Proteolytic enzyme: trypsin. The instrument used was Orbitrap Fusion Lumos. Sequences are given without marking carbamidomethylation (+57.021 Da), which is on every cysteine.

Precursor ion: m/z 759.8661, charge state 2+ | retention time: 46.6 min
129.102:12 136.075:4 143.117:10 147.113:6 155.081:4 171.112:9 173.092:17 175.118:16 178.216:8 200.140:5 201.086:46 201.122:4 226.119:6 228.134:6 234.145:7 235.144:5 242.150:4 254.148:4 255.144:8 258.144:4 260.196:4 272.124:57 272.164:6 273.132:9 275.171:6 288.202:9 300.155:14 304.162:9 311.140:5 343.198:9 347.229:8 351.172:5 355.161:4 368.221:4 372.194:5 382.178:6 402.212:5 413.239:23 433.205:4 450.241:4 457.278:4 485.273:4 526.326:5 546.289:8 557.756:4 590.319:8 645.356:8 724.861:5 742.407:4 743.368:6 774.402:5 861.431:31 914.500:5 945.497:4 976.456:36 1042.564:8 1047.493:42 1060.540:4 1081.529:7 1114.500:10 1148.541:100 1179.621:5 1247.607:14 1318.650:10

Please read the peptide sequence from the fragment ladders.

The precursor has m/z 759.8661 and charge 2+, which gives a neutral mass of 1517.718 Da.

Series: y; read from: C-terminus; start: water plus a proton (19.018):
y1 175.118: +156.100 = R
y2 304.162: +129.044 = E
y3 433.205: +129.043 = E
y4 546.289: +113.084 = L/I
y5 645.356: +99.067 = V
y6 774.402: +129.046 = E
y7 861.431: +87.029 = S
y8 976.456: +115.025 = D
y9 1047.493: +71.037 = A
y10 1148.541: +101.048 = T
y11 1247.607: +99.066 = V
y12 1318.650: +71.043 = A
What remains between the final y ion and the whole peptide (MH+)? 200.07 = a gap that fits A + E (order open)

b series, reading in from the N-terminus, initial value a proton (1.007):
b2 201.086: +200.079 = a gap that fits A + E (order open)
b3 272.124: +71.038 = A

Partial sequence: [gap 200.079]AVTADSEVLEER. Read L as L or I.

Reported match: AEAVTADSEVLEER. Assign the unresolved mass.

200.079 = AE (calculated 200.080)
Total: 1517.721 Da calculated, 1517.718 Da from the precursor.

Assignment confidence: high
Matched peaks: {"int AV-CO": 143.117, "int AV": 171.112, "a2+": 173.092, "y1+": 175.118, "b2+": 201.086, "int VT": 201.122, "b3+": 272.124, "int EAV": 300.155, "y2+": 304.162, "int AVTA": 343.198, "y3+": 433.205, "y4+": 546.289, "y5+": 645.356, "y6+": 774.402, "y7+": 861.431, "y8+": 976.456, "y9+": 1047.493, "y10+": 1148.541, "y11+": 1247.607, "y12+": 1318.650}